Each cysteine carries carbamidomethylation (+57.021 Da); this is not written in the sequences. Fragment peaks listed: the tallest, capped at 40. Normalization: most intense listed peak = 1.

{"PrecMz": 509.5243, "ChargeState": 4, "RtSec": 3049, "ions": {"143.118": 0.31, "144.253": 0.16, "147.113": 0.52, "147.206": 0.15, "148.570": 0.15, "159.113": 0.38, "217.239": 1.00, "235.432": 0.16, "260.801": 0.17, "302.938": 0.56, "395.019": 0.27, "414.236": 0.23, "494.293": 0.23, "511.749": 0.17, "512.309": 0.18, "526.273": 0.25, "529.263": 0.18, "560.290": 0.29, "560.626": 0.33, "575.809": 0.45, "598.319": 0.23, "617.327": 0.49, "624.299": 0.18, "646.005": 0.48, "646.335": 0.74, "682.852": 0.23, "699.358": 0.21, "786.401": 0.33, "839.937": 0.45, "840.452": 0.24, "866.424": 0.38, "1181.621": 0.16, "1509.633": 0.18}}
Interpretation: VSGLGEKVDVGKDQEFTVK (0.99)
Chemical formula: C89H147N23O31; Calculated mass: 2034.0633 Da; Matched intensity: 48%; Bonds covered: 9 of 18; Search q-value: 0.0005; From protein: Filamin-A (FLNA, P21333); Position in protein: 976-994
What each peak is: y1 = 147.113 | y4 = 494.293 | y7 = 866.424 | y9^2 = 526.273 | y10^2 = 575.809 | y12^2 = 682.852 | y15^2 = 839.937 | y15^3 = 560.290 | y18^3 = 646.005 | b5 = 414.236 | a2 = 159.113 | y15^3 M+1 = 560.626 | y18^3 M+1 = 646.335

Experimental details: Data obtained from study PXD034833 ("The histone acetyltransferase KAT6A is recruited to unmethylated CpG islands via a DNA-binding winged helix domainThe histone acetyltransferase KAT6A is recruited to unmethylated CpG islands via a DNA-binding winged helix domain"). The sample originates from Homo sapiens. Enzymatic digestion was performed using trypsin. Tandem mass spectra were obtained on Q Exactive HF by means of HCD fragmentation.